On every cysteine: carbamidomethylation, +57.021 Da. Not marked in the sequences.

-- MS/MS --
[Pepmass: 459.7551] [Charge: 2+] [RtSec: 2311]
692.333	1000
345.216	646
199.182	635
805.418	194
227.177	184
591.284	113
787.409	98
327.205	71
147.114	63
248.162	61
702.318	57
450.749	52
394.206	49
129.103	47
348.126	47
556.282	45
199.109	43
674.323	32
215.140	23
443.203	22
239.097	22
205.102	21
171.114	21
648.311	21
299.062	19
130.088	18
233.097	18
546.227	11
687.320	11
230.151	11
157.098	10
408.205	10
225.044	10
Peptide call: LLTMDPTK
Probability correct: 0.99
Theoretical neutral mass: 917.4892 Da | Explained intensity: 95% | Cleavages seen: 6 of 7 | Protein match: Cyclin-dependent kinase 19 (CDK19, Q9BWU1) | Residues: 315-322 | Observed mass: 917.496 Da | Residues the ladder does not order: M4-D5
Labelled peaks:
y1 147.11
y2 248.16
y3 345.22
y5 591.28
y6 692.33
y7 805.42
b2 227.18
y1-H2O 129.10
y1-NH3 130.09
y2-H2O 230.15
y3-H2O 327.21
y6-H2O 674.32
y7-H2O 787.41
y7-H2O^2 394.21
b5-H2O 556.28
a2 199.18
precursor-H2O^2 450.75
int PT-CO 171.11
int PT 199.11
int TM-CO 205.10
int LT 215.14
int TM 233.10
int TMD 348.13

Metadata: The sample was obtained from Homo sapiens. Cleavage enzyme: trypsin. Fragmentation was carried out by HCD.